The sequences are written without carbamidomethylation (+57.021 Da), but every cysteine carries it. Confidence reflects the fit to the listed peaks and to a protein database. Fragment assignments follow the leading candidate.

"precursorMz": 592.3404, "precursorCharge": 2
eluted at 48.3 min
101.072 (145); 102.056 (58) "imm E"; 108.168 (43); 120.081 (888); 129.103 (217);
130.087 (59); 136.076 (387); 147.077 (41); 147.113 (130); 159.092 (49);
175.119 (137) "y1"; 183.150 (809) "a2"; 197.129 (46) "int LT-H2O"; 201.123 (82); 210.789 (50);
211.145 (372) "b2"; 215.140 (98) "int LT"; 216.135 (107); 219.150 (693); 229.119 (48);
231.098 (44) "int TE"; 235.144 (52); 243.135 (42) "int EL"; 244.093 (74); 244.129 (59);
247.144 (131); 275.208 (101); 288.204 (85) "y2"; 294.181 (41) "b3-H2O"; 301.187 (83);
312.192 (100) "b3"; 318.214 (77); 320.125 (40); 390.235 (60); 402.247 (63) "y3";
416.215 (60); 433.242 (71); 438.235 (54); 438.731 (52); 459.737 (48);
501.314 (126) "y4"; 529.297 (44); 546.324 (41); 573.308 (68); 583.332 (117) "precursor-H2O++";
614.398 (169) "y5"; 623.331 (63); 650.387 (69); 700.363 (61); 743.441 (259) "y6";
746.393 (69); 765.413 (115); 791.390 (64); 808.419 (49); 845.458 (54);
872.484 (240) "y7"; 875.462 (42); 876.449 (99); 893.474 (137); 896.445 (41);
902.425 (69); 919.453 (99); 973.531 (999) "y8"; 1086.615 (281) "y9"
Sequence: PLTEELVNIR
Assignment confidence: 99%
Calculated monoisotopic mass: 1182.6608 Da | Error: +4.6 ppm | Matched intensity: 45% | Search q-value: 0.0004 | Measured neutral mass: 1182.666 Da | Residues the ladder does not order: none

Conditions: The sample comes from Actinia fragacea. Recorded for this sample: extract: SDT buffer protein extract, trypsin digest. Enzymatic digestion was performed using trypsin. The fragmentation method was HCD, and the measurements were made on Q Exactive HF.